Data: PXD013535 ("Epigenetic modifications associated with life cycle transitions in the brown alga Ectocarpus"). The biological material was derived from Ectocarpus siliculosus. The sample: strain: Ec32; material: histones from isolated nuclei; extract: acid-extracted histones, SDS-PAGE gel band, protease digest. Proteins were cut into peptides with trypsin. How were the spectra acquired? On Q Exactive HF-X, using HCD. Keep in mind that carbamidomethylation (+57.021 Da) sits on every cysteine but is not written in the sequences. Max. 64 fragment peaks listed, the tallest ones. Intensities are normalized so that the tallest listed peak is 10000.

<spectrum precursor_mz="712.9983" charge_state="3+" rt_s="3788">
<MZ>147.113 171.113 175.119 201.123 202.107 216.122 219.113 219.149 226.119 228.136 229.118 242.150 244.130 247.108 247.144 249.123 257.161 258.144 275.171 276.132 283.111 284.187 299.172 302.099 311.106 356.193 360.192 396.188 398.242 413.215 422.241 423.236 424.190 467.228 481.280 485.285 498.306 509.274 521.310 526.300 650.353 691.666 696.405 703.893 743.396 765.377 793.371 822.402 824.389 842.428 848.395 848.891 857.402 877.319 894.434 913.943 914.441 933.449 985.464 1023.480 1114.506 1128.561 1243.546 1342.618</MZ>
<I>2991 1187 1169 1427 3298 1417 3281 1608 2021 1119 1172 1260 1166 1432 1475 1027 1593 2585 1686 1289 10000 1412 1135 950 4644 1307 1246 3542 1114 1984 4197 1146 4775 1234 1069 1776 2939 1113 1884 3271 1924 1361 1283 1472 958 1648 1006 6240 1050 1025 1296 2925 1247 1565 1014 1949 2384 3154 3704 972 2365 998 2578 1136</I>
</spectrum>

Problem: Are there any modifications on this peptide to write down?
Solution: Yes, specifically oxidation on M1.

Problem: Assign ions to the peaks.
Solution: {"y_1 +K": 147.113, "y_2 +Q": 275.171, "y_3 +F": 422.241, "y_4 +V": 521.310, "y_5 +E": 650.353, "y_6 +D": 765.377, "y_7 +G": 822.402, "y_8 +Y": 985.464, "y_9 +E": 1114.506, "y_10 +E": 1243.546, "y_11 +V": 1342.618, "y_13(2+) +DK": 793.371, "y_14(2+) +Q": 857.402, "y_15(2+) +I": 913.943, "b_2 +M[Oxidation]Y": 311.106, "b_3 +I": 424.190, "b_7": 894.434, "b_8 +E": 1023.480, "y_2-H2O": 257.161, "y_2-NH3": 258.144, "y_14-H2O(2+)": 848.395, "y_14-NH3(2+)": 848.891, "b_2-CH4SO": 247.108, "b_3-CH4SO": 360.192, "a_2": 283.111, "parent-CH4SO(3+)": 691.666, "int. VE-CO": 201.123, "int. VF-CO": 219.149, "int. VE": 229.118, "int. IQ": 242.150, "int. DK": 244.130, "int. VF": 247.144, "int. FQ": 276.132, "int. GDE": 302.099, "y_15(2+) 13C": 914.441}

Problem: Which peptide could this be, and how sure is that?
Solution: M[Oxidation]YIQDKVEEYGDEVFQK, 99%

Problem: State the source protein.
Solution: ferredoxin--NADP(+) reductase (Esi_0112_0005, D8LCX8), residues 317 to 333.

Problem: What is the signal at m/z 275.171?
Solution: m/z 275.171 corresponds to y_2, i.e. the last 2 residues (QK), charge 1+.

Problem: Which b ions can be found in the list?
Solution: b2, b3, b7 and b8.